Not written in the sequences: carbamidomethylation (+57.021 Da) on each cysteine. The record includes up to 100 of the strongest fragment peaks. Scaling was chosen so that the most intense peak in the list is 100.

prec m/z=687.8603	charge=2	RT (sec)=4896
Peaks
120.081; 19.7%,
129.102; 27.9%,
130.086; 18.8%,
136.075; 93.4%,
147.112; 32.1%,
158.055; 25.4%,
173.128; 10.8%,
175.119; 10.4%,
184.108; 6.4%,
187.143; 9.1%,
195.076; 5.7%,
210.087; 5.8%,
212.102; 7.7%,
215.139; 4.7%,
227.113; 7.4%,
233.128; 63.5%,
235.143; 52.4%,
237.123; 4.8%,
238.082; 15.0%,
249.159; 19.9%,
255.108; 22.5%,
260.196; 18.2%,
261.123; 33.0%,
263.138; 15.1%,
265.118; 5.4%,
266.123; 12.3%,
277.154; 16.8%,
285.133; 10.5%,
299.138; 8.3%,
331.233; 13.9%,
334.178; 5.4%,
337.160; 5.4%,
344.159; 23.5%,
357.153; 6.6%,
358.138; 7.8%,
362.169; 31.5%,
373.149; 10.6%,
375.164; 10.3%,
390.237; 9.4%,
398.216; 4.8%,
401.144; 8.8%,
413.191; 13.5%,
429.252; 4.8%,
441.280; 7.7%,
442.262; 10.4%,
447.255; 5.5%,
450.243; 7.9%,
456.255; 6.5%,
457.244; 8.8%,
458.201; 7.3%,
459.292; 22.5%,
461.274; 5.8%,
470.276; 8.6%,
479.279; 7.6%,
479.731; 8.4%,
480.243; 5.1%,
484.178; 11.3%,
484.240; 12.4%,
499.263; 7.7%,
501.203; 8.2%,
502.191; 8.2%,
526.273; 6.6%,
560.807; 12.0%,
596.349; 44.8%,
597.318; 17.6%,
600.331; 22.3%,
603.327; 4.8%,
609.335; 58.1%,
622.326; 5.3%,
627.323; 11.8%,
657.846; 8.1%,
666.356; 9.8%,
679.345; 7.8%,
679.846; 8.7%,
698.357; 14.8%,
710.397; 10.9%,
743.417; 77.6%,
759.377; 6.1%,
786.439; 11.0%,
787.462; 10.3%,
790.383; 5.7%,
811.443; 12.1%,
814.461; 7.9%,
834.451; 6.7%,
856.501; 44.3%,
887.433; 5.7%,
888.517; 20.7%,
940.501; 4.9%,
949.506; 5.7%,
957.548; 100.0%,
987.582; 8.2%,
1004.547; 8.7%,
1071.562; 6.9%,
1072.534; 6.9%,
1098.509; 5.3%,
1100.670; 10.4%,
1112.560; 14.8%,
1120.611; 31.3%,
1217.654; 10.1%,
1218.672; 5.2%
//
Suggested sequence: (+43.01)-NPYTIFHQALK
Certainty: 99%
PTMs: carbamylation on the N-terminus
Error: -2.3 ppm
Intensity explained: 67%
Source protein: Small ribosomal subunit protein uS7m (MRPS7, Q9Y2R9)
Organism: Homo sapiens
Observed mass: 1373.706 Da
Peak labels:
  120.081 Imm-F
  129.102 y1-18
  130.086 y1-17
  136.075 Imm-Y
  147.112 y1
  158.055 b1
  187.143 int. TI-28
  215.139 int. TI
  227.113 a2
  233.128 int. PY-28
  237.123 int. YT-28
  238.082 b2-17
  255.108 b2
  260.196 y2
  261.123 int. PY
  265.118 int. YT
  266.123 int. HQ
  285.133 int. FH
  331.233 y3
  337.160 int. HQA
  344.159 int. PYT-18
  362.169 int. PYT
  398.216 int. IFH
  401.144 b3-17
  413.191 int. FHQ
  441.280 y4-18
  442.262 y4-17
  450.243 int. HQAL
  459.292 y4
  470.276 y8-18^2
  479.279 y8^2
  499.263 int. TIFH
  501.203 b4-18
  502.191 b4-17
  526.273 int. IFHQ
  560.807 y9^2
  596.349 y5
  600.331 y10-18^2
  609.335 y10^2
  622.326 int. PYTIF
  679.345 p-17^2
  679.846 p-17^2 iso1
  743.417 y6
  759.377 int. PYTIFH
  856.501 y7
  957.548 y8
  1120.611 y9
  1217.654 y10

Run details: This sample is of Homo sapiens origin. Sample details: run type: fraction series; strain: HEK293; material: cells; dose: 1 mg peptide; fraction: 06. Digest: trypsin. Fragmentation technique: HCD.